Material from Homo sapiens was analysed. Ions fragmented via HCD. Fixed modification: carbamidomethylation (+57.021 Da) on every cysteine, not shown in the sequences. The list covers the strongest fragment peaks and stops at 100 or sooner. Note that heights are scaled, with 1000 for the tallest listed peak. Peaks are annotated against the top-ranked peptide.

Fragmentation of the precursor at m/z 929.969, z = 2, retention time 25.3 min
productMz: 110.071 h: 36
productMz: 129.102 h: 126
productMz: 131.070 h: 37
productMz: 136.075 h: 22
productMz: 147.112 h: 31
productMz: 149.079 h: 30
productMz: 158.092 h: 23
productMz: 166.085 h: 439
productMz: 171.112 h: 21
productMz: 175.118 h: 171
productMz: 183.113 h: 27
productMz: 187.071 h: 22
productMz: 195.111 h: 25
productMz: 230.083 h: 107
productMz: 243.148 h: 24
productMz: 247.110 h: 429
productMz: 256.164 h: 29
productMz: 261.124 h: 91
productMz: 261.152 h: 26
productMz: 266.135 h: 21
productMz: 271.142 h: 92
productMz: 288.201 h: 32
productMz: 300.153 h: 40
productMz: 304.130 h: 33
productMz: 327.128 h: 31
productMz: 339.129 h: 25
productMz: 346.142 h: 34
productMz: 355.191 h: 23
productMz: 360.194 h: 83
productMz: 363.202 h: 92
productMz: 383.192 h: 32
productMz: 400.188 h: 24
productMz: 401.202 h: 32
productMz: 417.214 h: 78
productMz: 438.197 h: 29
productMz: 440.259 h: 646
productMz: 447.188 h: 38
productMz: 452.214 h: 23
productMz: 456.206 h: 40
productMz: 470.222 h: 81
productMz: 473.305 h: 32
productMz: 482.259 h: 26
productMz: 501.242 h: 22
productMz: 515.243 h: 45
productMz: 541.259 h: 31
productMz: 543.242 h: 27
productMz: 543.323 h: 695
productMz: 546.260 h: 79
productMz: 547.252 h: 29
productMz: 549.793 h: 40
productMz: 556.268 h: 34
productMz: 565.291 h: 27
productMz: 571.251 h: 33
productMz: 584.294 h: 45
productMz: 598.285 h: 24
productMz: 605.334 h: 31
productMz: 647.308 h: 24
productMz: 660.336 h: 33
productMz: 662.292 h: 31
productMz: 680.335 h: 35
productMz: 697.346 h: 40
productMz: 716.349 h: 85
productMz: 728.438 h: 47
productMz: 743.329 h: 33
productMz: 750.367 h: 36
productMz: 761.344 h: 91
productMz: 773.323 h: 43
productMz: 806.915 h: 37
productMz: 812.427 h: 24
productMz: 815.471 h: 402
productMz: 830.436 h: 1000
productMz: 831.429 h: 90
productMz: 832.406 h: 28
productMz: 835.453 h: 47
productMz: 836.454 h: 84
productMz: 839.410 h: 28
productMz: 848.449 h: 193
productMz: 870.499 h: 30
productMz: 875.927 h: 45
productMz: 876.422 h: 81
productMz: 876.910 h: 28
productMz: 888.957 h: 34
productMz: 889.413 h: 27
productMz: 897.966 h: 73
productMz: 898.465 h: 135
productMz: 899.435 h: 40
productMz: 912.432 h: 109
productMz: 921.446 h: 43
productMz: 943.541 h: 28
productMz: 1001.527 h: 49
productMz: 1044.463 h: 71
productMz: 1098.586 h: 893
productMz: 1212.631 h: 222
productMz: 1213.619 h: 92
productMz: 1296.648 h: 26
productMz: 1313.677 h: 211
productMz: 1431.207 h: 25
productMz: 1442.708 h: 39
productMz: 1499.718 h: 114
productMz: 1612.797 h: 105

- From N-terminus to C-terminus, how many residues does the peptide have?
  The peptide has 18 residues.

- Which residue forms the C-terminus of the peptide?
  The residue is glycine (G).

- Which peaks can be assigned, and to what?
  y7	728.438
y8 +S	815.471
y10 +AD	1001.527
y11 +P	1098.586
y11(2+)	549.793
y12 +N	1212.631
y13 +T	1313.677
y14 +E	1442.708
y15 +G	1499.718
y15(2+)	750.367
y16(2+) +L	806.915
b2 +VM(+15.99)	247.110
b3 +L	360.194
b4 +G	417.214
b5 +E	546.260
b6 +T	647.308
b7 +N	761.344
b10 +PAD	1044.463
y13-NH3	1296.648
b2-CH4SO	183.113
b5-CH4SO	482.259
b7-CH4SO	697.346
b7-H2O	743.329
parent-CH4SO(2+)	897.966
parent-NH3(2+)	921.446
int(LGE)	300.153
int(LGET)	401.202
int(M(+15.99)LGE)	447.188
parent-CH4SO(2+)+i	898.465

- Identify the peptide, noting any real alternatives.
  VM(+15.99)LGETNPADSKPGTIRG, probability 98%

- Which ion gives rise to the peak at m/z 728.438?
  Assignment for m/z 728.438: y7, i.e. the last 7 residues (KPGTIRG), charge 1+.